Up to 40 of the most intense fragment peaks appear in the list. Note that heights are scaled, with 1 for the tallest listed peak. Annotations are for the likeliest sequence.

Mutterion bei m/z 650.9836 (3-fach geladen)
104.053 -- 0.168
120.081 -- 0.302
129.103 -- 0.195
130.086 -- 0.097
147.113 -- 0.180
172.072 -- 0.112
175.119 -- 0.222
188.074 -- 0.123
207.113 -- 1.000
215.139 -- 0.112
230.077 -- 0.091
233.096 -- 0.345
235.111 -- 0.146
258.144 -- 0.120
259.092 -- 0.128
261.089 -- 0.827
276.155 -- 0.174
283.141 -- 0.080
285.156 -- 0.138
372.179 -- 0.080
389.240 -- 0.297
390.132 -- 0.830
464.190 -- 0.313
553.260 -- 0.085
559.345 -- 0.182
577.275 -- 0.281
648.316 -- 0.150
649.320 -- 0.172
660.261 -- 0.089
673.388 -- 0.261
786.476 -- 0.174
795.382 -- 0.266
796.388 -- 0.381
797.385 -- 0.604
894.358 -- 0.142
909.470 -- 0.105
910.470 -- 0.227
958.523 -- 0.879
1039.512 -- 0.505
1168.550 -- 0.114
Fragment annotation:
* 207.11 = a2+
* 958.52 = y9+
* 120.08 = Imm-F
* 389.24 = y3+
* 673.39 = y6+
* 129.10 = y1-H2O+
* 559.35 = y5+
* 147.11 = y1+
* 786.48 = y7+
* 276.16 = y2+
* 894.36 = b9+
* 285.16 = internal-LNG
* 258.14 = y2-H2O+
* 130.09 = y1-NH3+
Interpretation: SFNDTTGNGVGDLNGIIEK
Reliability: 0.99
Other possibilities: nothing close
Elemental formula: C82H131N23O32; Monoisotopic mass: 1949.9330 Da; Bond coverage: 8 of 18; Taxon: Bacillus subtilis; Neutral mass: 1949.929 Da

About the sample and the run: Sample organism: Bacillus subtilis subsp. subtilis str. 168. The sample: strain: 168. Proteolysis was carried out with trypsin. The instrument in this experiment was Q Exactive.